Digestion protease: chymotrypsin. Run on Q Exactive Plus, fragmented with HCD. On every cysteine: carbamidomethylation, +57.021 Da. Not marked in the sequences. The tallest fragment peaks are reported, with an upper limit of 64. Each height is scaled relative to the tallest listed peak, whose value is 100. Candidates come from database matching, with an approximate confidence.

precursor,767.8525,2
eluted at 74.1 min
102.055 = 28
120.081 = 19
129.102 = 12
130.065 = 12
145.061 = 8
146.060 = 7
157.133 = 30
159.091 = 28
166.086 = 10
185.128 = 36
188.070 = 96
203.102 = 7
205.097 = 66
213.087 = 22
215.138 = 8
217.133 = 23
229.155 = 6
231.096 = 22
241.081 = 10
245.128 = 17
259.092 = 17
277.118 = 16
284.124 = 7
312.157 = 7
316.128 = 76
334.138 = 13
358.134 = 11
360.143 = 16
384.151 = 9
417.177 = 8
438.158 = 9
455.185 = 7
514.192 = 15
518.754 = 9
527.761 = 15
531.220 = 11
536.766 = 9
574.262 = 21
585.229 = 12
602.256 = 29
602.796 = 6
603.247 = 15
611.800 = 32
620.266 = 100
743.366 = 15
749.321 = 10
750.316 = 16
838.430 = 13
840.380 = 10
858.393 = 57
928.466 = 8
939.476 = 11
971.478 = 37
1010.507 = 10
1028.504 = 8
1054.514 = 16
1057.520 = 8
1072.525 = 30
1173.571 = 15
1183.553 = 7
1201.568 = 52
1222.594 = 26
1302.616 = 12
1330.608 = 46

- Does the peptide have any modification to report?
  None.

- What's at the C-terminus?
  Tryptophan [W].

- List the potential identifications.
  1) EIRNTEDLTEEW (prob. 0.99)

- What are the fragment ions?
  {"205.10": "y1 +W", "334.14": "y2 +E", "743.37": "b6", "858.39": "b7 +D", "971.48": "b8 +L", "1072.53": "b9 +T", "536.77": "b9^2", "1201.57": "b10 +E", "1330.61": "b11 +E", "316.13": "y2-18", "840.38": "b7-18", "1054.51": "b9-18", "527.76": "b9-18^2", "1183.55": "b10-18", "102.06": "a1", "215.14": "a2", "1173.57": "a10", "1302.62": "a11", "159.09": "imm W"}
Looks chimeric with: ALEPDATGTSKGIEF (2+, m/z 768.38): y1 166.09, b2 185.13, y8 838.43, y9 939.48, y10 1010.51, y12 1222.59